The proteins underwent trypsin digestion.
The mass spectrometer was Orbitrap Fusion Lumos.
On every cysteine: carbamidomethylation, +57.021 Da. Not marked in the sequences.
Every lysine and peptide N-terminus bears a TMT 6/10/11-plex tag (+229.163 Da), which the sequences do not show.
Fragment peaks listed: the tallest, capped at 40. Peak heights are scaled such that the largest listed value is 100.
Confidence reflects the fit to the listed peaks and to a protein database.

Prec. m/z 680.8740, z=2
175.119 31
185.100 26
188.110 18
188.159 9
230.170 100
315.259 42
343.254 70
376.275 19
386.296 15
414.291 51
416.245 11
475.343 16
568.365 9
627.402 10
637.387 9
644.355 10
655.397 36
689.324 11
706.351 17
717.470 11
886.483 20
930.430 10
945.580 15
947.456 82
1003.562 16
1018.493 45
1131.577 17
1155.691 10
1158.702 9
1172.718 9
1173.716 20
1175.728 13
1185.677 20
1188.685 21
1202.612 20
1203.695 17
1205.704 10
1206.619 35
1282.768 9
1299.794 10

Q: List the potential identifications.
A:
#1 LAPGSPFTGER - 0.99

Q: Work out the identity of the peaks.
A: 175.12 y1 | 230.17 tag ion | 315.26 a1 | 343.25 b1 | 386.30 a2 | 414.29 b2 | 568.37 b4 | 627.40 a5 | 637.39 b5-H2O | 655.40 b5 | 689.32 y6-NH3 | 706.35 y6 | 930.43 y9-NH3 | 947.46 y9 | 1018.49 y10

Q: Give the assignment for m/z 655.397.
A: The peak at m/z 655.397 is b5: the first 5 residues (LAPGS), charge 1+.

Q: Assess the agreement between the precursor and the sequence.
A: The calculated m/z comes out at 680.8748, for an error of -1.1 ppm.